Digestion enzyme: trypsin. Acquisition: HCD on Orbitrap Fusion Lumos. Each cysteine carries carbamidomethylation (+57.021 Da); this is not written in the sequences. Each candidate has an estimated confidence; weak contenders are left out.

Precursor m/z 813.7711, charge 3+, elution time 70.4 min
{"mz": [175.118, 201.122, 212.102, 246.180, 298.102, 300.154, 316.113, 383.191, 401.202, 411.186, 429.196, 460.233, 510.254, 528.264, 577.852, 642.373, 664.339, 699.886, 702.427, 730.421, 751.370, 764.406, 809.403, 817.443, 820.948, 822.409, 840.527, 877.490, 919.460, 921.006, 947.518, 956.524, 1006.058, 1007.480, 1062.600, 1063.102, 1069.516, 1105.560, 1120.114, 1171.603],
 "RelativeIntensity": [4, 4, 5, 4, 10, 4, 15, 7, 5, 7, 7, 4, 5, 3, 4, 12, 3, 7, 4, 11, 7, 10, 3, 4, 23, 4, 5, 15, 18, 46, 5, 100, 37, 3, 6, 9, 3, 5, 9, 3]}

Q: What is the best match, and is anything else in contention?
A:
- EADLVASLLEDESARPALSLLAR	near certain, 99%

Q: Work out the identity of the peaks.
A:
m/z 956.524: y18++
m/z 921.006: y17++
m/z 1006.058: y19++
m/z 820.948: y15++
m/z 877.490: y16++
m/z 316.113: b3
m/z 642.373: y12++
m/z 298.102: b3-H2O
m/z 764.406: y14++
m/z 1120.114: y21++
m/z 1063.102: y20++ iso1
m/z 429.196: b4
m/z 411.186: b4-H2O
m/z 699.886: y13++
m/z 1062.600: y20++
m/z 840.527: y8
m/z 401.202: a4
m/z 510.254: b5-H2O
m/z 947.518: y18-H2O++
m/z 300.154: int(ADL)
m/z 175.118: y1
m/z 201.122: int(SL)
m/z 577.852: y11++
m/z 528.264: b5

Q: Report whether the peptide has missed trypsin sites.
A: Missed cleavages: none.